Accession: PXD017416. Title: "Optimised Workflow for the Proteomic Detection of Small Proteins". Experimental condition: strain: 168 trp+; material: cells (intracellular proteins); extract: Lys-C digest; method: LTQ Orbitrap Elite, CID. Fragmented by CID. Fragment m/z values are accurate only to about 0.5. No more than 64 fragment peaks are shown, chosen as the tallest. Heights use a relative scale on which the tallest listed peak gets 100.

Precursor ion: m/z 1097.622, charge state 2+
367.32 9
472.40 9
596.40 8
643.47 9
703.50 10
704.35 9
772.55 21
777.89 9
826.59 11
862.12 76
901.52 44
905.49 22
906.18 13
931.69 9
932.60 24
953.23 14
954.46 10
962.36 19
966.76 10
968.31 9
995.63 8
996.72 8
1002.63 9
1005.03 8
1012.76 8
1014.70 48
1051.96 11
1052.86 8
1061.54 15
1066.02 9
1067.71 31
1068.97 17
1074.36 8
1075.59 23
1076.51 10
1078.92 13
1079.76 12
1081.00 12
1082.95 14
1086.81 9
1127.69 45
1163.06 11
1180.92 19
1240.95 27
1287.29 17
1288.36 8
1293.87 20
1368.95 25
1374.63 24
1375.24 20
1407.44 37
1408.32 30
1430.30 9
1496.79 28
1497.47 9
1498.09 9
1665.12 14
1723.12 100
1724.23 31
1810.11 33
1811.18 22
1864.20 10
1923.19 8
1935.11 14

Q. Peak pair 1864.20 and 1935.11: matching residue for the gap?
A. It works out to 70.91, which fits alanine (A) (residue mass 71.04).

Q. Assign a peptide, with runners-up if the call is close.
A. {"[+57.0215]-ITLSPEGAQLLLEEIQAALK": "fairly high"}

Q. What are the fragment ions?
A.
- 1723.12: y16
- 862.12: y16²⁺
- 1014.70: y9
- 1127.69: y10
- 901.52: y8
- 1810.11: y17
- 1724.23: y16 M+1
- 1067.71: b10
- 1240.95: y11
- 1368.95: y12
- 1811.18: y17 M+1
- 772.55: y7
- 1293.87: b12
- 1180.92: b11
- 962.36: y18²⁺
- 1665.12: b15
- 1935.11: b18
- 826.59: b8
- 1864.20: b17
- 643.47: y6
- 472.40: b4
- 367.32: b3-H2O
- 996.72: y9-H2O
- 1923.19: y18
- 1012.76: y19²⁺

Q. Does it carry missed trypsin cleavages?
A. None.

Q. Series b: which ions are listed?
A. b4, b8, b10, b11, b12, b15, b17 and b18.

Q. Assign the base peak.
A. m/z 1723.12 is identified as y16, representing the last 16 residues (PEGAQLLLEEIQAALK), charge 1+.